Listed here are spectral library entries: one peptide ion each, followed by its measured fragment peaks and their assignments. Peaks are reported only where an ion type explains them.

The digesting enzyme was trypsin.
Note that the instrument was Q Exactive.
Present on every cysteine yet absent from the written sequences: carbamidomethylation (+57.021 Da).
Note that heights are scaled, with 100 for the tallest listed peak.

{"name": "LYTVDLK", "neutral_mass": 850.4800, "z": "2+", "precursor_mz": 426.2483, "peaks": [[129.103, 30, "y1-H2O+"], [130.087, 14, "y1-NH3+"], [136.076, 100, "Y immonium"], [147.113, 28, "y1+"], [173.129, 15, "internal TV-CO"], [183.113, 2, "internal TV-H2O"], [187.108, 3, "internal VD-CO"], [201.124, 16, "internal TV"], [215.103, 2, "internal VD"], [237.123, 5, "internal YT-CO"], [242.186, 3, "y2-H2O+"], [247.107, 3, "internal YT-H2O"], [249.160, 33, "a2+"], [260.197, 35, "y2+"], [265.118, 6, "internal YT"], [277.156, 2, "b2+"], [298.140, 2, "internal TVD-H2O"], [316.151, 30, "internal TVD"], [357.212, 2, "y3-H2O+"], [375.224, 15, "y3+"], [474.293, 5, "y4+"], [479.214, 6, "internal YTVD"], [558.309, 1, "y5-NH3+"], [575.342, 26, "y5+"], [720.392, 4, "y6-H2O+"], [738.406, 9, "y6+"]]}
Certainty: very strong

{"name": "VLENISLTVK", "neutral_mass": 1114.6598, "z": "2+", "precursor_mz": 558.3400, "peaks": [[102.055, 11, "E immonium"], [129.103, 32, "y1-H2O+"], [130.087, 22, "y1-NH3+"], [147.113, 42, "y1+"], [185.165, 100, "a2+"], [213.160, 31, "b2+"], [246.182, 10, "y2+"], [284.161, 15, "internal SLT-H2O"], [297.156, 8, "internal NIS-H2O"], [302.171, 4, "internal SLT"], [315.167, 3, "internal NIS"], [339.168, 3, "internal LEN-H2O"], [347.230, 24, "y3+"], [357.177, 11, "internal LEN"], [444.212, 3, "internal ENIS"], [460.310, 4, "y4+"], [547.346, 30, "y5+"], [660.432, 8, "y6+"], [774.471, 15, "y7+"], [903.518, 18, "y8+"]]}
Certainty: very strong

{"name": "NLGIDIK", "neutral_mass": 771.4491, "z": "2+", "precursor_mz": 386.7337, "peaks": [[101.108, 1, "K immonium"], [129.103, 70, "y1-H2O+"], [130.087, 45, "y1-NH3+"], [143.118, 27, "internal LG-CO"], [147.113, 76, "y1+"], [171.113, 27, "internal LG"], [200.140, 100, "a2+"], [201.124, 21, "internal ID-CO"], [211.108, 4, "b2-NH3+"], [228.135, 11, "b2+"], [229.119, 6, "internal ID"], [242.187, 7, "y2-H2O+"], [260.198, 92, "y2+"], [268.129, 1, "b3-NH3+"], [284.198, 1, "internal LGI"], [285.157, 3, "b3+"], [286.141, 68, "internal GID"], [357.213, 3, "y3-H2O+"], [358.202, 1, "y3-NH3+"], [375.225, 23, "y3+"], [399.224, 10, "internal LGID"], [488.311, 6, "y4+"], [545.330, 41, "y5+"], [658.416, 3, "y6+"]]}
Certainty: very strong